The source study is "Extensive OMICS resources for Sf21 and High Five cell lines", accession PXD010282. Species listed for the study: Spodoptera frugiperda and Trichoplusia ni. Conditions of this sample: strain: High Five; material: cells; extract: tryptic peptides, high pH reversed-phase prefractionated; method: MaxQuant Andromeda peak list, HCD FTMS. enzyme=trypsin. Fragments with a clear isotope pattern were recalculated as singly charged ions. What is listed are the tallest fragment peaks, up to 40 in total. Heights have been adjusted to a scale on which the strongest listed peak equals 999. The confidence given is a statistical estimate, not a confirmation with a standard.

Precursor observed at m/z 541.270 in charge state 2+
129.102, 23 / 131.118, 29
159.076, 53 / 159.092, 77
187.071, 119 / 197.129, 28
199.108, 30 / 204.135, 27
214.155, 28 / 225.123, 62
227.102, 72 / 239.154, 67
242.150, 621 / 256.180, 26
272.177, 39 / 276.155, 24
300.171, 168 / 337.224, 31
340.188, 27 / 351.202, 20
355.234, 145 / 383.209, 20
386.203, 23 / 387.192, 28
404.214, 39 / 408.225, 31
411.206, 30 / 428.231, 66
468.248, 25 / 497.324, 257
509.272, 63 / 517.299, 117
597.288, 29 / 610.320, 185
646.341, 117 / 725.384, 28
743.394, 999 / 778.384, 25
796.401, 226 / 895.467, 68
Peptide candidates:
1. GEVWTTGFGK, high
Calculated monoisotopic mass: 1080.5240 Da | Organism: Trichoplusia ni
Matched peaks: y7 (796.401); y6 (610.320); b2 (187.071); imm(W) (159.092); y8 (895.467); y5 (509.272); a2 (159.076); y4 (408.225); y2 (204.135); y7-18 (778.384); y1-18 (129.102); y3 (351.202)